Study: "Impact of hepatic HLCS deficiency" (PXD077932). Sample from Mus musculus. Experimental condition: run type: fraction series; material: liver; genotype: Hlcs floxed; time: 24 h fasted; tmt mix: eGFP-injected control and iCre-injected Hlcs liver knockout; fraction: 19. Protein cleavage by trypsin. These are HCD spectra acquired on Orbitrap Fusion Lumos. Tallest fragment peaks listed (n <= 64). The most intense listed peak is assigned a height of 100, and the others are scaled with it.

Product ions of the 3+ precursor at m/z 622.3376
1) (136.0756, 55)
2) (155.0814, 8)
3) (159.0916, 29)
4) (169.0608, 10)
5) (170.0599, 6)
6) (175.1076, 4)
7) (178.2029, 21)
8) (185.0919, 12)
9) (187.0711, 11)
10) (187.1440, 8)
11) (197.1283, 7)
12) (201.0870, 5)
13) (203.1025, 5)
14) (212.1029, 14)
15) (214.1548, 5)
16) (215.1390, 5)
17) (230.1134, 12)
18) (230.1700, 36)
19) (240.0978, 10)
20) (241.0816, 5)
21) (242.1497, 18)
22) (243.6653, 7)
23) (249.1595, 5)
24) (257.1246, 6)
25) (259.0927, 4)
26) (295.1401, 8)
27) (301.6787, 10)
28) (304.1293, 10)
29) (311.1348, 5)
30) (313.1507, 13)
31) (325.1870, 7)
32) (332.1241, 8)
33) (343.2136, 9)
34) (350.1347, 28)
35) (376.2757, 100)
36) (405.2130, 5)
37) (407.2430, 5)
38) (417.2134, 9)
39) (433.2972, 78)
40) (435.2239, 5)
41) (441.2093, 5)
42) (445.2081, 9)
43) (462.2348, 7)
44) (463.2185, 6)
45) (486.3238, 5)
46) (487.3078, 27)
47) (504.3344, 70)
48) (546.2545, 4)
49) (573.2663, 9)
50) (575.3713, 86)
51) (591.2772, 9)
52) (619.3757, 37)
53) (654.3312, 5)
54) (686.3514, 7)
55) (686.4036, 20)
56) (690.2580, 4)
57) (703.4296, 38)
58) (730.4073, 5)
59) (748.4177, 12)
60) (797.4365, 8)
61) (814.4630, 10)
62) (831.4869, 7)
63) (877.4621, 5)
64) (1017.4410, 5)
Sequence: EGYLQIGATTQQAQK[TMT6plex] (0.99)
Chemical formula: C78[13C]4H134N21[15N]O27
Monoisotopic mass: 1863.9893 Da
Precursor error: +0.9 ppm
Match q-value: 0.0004
Protein match: Carboxylesterase 1E (Ces1e, Q64176)
Position in protein: 523-537
Protein's organism: Mus musculus
Measured neutral mass: 1863.991 Da
Stretches of unproven order: E1-G2, I6-T10
Ions assigned: imm. Y at 136.08, b2-H2O at 169.06, int(TT-CO) at 175.11, int(TT-H2O) at 185.09, b2 at 187.07, int(TT) at 203.10, int(TQ-H2O) at 212.10, int(LQ-CO) at 214.15, int(TQ) at 230.11, tag ion at 230.17, int(LQ) at 242.15, int(QQ) at 257.12, b3-H2O at 332.12, b3 at 350.13, y1 at 376.28, int(YLQ) at 405.21, a4 at 435.22, b4-H2O at 445.21, int(GYLQ) at 462.23, b4 at 463.22, y2-H2O at 486.32, y2-NH3 at 487.31, y2 at 504.33, b5-H2O at 573.27, y3 at 575.37, b5 at 591.28, b6-H2O at 686.35, y4-NH3 at 686.40, y4 at 703.43, y5-NH3 at 814.46, y5 at 831.49